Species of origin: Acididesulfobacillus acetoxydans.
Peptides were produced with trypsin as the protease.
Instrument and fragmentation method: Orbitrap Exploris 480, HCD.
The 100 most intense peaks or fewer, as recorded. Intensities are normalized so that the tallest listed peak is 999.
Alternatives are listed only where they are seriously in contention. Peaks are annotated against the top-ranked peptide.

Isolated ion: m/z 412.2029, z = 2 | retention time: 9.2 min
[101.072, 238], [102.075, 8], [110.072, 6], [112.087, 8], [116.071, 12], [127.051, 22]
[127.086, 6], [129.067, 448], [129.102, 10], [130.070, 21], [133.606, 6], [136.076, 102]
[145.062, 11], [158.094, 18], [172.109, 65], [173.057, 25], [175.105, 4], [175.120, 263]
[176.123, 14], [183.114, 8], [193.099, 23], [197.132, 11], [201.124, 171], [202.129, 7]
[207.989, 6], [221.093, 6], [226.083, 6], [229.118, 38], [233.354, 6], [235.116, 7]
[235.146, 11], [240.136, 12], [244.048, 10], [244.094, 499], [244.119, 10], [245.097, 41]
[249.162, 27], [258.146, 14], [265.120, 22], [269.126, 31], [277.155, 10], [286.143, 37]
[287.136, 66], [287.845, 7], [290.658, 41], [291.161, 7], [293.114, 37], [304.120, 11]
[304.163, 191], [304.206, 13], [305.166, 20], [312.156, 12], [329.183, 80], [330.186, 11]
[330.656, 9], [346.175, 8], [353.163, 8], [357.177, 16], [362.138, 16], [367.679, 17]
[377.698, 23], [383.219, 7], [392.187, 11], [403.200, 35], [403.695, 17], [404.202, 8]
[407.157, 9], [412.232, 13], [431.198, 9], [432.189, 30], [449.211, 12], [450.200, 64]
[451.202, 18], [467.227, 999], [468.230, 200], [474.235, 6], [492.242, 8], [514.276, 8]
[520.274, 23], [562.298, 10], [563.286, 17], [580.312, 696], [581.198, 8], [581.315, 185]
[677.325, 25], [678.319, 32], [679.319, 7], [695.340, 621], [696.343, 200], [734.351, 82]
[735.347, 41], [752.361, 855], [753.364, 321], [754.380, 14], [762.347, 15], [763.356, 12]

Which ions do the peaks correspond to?
175.120 y1 +R; 304.163 y2 +E; 467.227 y3 +Y; 580.312 y4 +L; 290.658 y4^2; 695.340 y5 +D; 752.361 y6 +G; 129.067 b2 +AG; 244.094 b3 +D; 357.177 b4 +L; 158.094 y1-NH3; 287.136 y2-NH3; 450.200 y3-NH3; 562.298 y4-H2O; 563.286 y4-NH3; 677.325 y5-H2O; 678.319 y5-NH3; 734.351 y6-H2O; 367.679 y6-H2O^2; 226.083 b3-H2O; 101.072 a2; 329.183 a4; 403.200 precursor-H2O^2; 145.062 internal GD-CO; 173.057 internal GD; 201.124 internal DL-CO; 229.118 internal DL; 249.162 internal LY-CO; 265.120 internal YE-CO; 277.155 internal LY; 286.143 internal GDL; 293.114 internal YE; 112.087 Imm-R-NH3; 136.076 Imm-Y; 102.075 a2 M+1; 130.070 b2 M+1; 176.123 y1 M+1; 202.129 internal DL-CO M+1; 245.097 b3 M+1; 291.161 y4^2 M+1; 305.166 y2 M+1; 330.186 a4 M+1; 451.202 y3-NH3 M+1; 468.230 y3 M+1; 581.315 y4 M+1; 679.319 y5-NH3 M+1; 696.343 y5 M+1; 753.364 y6 M+1

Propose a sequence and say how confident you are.
AGDLYER - almost certain

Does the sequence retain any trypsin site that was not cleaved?
Zero missed sites.

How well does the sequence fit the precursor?
Error +4.9 ppm vs. calculated m/z 412.2009.

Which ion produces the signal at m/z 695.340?
The m/z 695.340 peak is y5, meaning the last 5 residues (DLYER), charge 1+.